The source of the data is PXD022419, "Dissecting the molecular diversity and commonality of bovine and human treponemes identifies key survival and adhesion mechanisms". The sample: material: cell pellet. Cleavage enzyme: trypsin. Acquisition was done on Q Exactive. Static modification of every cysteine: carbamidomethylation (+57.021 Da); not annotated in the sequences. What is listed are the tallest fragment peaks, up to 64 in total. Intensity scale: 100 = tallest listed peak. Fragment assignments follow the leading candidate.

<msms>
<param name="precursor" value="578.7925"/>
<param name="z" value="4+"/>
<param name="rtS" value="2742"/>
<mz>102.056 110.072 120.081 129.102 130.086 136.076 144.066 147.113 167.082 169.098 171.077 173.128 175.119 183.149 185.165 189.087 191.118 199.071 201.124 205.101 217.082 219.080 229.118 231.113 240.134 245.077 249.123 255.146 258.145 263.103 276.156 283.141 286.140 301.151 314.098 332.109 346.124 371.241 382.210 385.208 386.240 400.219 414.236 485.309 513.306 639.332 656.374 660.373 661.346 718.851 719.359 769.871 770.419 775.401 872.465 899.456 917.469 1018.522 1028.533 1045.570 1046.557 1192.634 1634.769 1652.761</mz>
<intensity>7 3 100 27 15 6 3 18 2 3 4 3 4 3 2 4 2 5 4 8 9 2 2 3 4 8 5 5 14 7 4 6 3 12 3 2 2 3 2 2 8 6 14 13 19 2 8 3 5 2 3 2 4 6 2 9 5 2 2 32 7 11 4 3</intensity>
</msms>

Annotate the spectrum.
E immonium	102.056
F immonium	120.081
y1-H2O+	129.102
y1-NH3+	130.086
y1+	147.113
b2-NH3+	169.098
internal TS-H2O	171.077
internal SL-CO	173.128
internal TS	189.087
internal DT-H2O	199.071
internal SL	201.124
internal DT	217.082
internal DI	229.118
internal DE	245.077
y2-H2O+	258.145
internal FD	263.103
y2+	276.156
b3-H2O+	283.141
internal GDI	286.140
b3+	301.151
internal DTD-H2O	314.098
internal DTD	332.109
internal TDE	346.124
internal GDIV	385.208
a4+	386.240
b4+	414.236
a5+	485.309
b5+	513.306
b6+	660.373
y11++	661.346
y12++	718.851
b7+	775.401
y9-NH3+	1028.533
y9+	1045.570
y10+	1192.634
b14+	1634.769
y14+	1652.761

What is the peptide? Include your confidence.
KGDIVFDTDEFPNRTTSLEK (very strong, 99%)

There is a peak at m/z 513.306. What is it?
That peak, m/z 513.306, is b5+: the first 5 residues (KGDIV), charge 1+.

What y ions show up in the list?
y1, y2, y9, y10, y11, y12 and y14.

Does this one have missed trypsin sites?
Cleavage was missed after K1 and R14, for a total of 2.